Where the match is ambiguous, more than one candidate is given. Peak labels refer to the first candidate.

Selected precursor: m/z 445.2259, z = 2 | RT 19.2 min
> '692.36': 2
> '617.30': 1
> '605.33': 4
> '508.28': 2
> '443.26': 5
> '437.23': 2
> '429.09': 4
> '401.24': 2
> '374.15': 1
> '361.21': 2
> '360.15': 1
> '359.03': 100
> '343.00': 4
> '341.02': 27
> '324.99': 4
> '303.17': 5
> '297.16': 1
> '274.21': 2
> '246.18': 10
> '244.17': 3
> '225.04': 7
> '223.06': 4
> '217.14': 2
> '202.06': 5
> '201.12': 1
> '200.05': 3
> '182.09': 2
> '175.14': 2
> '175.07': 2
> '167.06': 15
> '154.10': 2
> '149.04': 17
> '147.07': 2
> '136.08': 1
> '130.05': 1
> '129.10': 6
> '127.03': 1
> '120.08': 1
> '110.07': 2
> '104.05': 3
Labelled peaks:
443.26,y_4
129.10,y_1-H2O
175.07,a_2
104.05,imm. M
ID: DSMIPAQK - 0.60
Measured neutral mass: 888.437 Da

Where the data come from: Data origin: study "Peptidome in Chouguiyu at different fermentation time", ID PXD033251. Biological source: Siniperca chuatsi. The study profiles the peptidome of Chouguiyu, a traditional fermented mandarin fish, after 0, 4 and 8 days of fermentation, with three samples per time point. It aims to identify ACE inhibitory peptides, their precursor proteins, and the microbes whose proteases may form them. The sample: material: fermented fish (Chouguiyu); treatment: spontaneous fermentation; time: 8 days fermentation; extract: peptide extract (0.01 M HCl, ethanol deproteinised). The peptides under study were measured in the absence of a protease digestion step. Instrument: Q Exactive HF, HCD.